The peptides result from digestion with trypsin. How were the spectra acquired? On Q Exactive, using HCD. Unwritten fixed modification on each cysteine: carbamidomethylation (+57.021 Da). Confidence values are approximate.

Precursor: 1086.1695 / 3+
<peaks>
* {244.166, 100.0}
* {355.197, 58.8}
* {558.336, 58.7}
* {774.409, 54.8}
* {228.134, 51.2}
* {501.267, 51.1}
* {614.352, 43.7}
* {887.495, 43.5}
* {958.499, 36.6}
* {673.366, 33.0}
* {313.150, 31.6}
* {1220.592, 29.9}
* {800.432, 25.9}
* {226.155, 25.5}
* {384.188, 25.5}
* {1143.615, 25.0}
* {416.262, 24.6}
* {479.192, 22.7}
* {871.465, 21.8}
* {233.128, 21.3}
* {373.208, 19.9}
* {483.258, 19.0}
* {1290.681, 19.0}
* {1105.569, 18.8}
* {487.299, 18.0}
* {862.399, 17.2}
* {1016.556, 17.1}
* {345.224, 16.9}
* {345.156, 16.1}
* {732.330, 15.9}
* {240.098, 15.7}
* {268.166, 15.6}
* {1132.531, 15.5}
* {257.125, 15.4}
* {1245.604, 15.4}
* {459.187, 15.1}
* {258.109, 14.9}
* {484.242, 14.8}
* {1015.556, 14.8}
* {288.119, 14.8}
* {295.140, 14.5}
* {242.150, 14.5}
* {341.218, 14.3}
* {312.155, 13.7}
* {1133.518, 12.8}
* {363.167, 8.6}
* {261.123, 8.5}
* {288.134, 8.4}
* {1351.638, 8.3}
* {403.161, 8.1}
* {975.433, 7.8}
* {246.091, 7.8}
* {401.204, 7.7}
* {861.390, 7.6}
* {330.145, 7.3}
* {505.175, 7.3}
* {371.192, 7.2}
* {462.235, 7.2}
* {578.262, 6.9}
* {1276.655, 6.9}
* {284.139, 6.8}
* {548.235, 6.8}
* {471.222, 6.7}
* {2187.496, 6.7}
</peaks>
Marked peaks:
244.166	y2+
373.208	y3+
501.267	y4+
614.352	y5+
800.432	y6+
871.465	y7+
958.499	y8+
1105.569	y9+
1220.592	y10+
1351.638	y11+
401.204	b4+
1132.531	b11+
1245.604	b12+
226.155	y2-H2O+
355.197	y3-H2O+
483.258	y4-H2O+
484.242	y4-NH3+
268.166	b3-H2O+
295.140	int(PSQ-H2O)
313.150	int(PSQ)
345.156	int(SAW)
371.192	int(IQE)
384.188	int(PSQA)
403.161	int(WTD)
462.235	int(SNFL)
471.222	int(PSQAS)
Peptide call: ALTDPSQASNFLWTDGSNMDFSAWIQEPK
ID confidence: 0.90
PTMs: none; Formula: C145H210N36O48S; Error: +1.5 ppm; Matched intensity: 49%; Precursor neutral mass: 3255.487 Da; Specificity: one end was not made by the enzyme; Stretches of unproven order: A1-D4, P5-F11, W13-N18, P28-K29